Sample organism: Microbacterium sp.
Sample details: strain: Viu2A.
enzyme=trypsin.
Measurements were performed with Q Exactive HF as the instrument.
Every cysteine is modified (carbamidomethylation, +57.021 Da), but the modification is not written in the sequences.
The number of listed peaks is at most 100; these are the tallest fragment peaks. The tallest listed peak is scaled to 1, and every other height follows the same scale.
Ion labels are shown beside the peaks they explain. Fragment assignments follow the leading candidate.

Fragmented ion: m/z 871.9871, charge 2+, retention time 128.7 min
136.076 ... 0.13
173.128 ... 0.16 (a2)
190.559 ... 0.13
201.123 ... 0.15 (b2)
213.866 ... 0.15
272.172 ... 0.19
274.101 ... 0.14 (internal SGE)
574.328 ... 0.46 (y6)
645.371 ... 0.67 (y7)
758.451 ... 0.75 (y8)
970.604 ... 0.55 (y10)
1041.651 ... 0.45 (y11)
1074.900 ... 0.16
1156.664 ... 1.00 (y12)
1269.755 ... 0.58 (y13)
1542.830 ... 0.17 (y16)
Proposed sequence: VTSGELDAVILAAAGLSR
Confidence: 0.90
Modifications: none
Precursor mass error: +1.3 ppm
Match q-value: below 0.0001
From protein: Porphobilinogen deaminase (hemC1, A0A4Y4B9M8)
Protein positions: 156-173
Measured neutral mass: 1741.960 Da